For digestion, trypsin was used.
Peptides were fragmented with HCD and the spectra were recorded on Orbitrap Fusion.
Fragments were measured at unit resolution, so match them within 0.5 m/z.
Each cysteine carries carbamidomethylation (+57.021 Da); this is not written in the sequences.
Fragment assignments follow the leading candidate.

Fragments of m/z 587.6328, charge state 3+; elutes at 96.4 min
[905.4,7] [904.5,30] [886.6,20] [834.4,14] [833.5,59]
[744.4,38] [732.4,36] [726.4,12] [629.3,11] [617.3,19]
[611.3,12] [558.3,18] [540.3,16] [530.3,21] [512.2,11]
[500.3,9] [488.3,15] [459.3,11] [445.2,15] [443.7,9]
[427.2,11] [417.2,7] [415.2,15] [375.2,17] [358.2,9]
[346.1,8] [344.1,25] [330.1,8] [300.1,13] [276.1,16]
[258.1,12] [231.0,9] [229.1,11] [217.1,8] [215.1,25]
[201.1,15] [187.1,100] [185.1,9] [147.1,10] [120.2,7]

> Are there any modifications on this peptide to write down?
None.

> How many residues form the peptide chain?
16 amino acid residues.

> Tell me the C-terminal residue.
It is lysine (K).

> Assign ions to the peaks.
y1 +K (147.1), y2 +E (276.1), y3 +V (375.2), y4 +L (488.3), y5 +E (617.3), y6 +D (732.4), y7 +T (833.5), y8 +A (904.5), b2 +TL (215.1), b3 +D (330.1), b4 +D (445.2), b5 +L (558.3), b6 +A (629.3), b7 +D (744.4), y3-17 (358.2), y8-18^2+ (443.7), y9-18^2+ (500.3), b4-18 (427.2), b5-18 (540.3), b6-18 (611.3), b7-18 (726.4), a2 (187.1), a5 (530.3), y7 isotope (834.4), y8 isotope (905.4)

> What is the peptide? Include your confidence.
* TLDDLADLATDELVEK, near certain